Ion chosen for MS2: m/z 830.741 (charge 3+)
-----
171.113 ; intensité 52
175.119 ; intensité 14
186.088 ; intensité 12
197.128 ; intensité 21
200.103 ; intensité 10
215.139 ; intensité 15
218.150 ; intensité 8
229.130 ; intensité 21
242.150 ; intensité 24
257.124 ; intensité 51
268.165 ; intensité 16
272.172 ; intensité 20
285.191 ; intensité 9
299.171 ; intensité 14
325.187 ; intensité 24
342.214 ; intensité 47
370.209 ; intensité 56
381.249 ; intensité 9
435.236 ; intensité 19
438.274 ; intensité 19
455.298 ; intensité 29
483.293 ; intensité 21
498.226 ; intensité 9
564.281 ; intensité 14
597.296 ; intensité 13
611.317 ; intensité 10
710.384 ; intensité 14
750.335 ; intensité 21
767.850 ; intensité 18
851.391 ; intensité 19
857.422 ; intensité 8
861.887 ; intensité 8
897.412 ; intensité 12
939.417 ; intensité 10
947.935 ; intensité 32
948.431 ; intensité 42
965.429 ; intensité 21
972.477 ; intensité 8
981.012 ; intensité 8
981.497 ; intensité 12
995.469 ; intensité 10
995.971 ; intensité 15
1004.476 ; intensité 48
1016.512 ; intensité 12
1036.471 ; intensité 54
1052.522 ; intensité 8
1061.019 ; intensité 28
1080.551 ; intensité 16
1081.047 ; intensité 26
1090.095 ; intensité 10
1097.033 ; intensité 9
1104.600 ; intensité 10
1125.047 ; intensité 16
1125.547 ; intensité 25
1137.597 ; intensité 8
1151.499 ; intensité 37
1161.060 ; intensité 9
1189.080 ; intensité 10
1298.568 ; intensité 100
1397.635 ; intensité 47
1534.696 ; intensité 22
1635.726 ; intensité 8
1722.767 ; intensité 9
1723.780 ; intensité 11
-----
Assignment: LGAGAILTASTHVFDANTGEEYPR
Estimated probability: 90%
Competing matches: none close
Bonds covered: 21 of 23
Protein match: 2,3,4,5-tetrahydropyridine-2-carboxylate N-succinyltransferase (dapD, Q0RCS7)
Protein positions: 201-224
Precursor neutral mass: 2489.201 Da
Order not fixed by the main ion series: S10-T11, G19-E20
Annotated peaks:
y11: 1298.568
b5: 370.209
y9: 1036.471
b2: 171.113
internal GAGA: 257.124
y18 2+: 1004.476
a5: 342.214
y12: 1397.635
y17 2+ isotope: 948.431
y10: 1151.499
y17 2+: 947.935
a6: 455.298
y19 2+: 1061.019
y21 2+ isotope: 1125.547
b3: 242.150
y13: 1534.696
internal LT-H2O: 197.128
y6: 750.335
y8: 965.429
b6: 483.293
y2: 272.172
y3: 435.236
y7: 851.391
y13 2+: 767.850
y21 2+: 1125.047
y18-NH3 2+: 995.971
internal LT: 215.139
y1: 175.119
y4: 564.281
b4: 299.171
internal AN: 186.088
y16 2+: 897.412
y15 isotope: 1723.780
y23 2+: 1189.080
y17-NH3 2+: 939.417
internal AGA: 200.103
y18-H2O 2+: 995.469
y15: 1722.767
y15 2+: 861.887

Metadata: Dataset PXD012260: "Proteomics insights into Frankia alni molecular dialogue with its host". The analysed material came from Frankia alni ACN14a. Conditions of this sample: strain: ACN14a. Digested with trypsin. Acquisition was done on Q Exactive.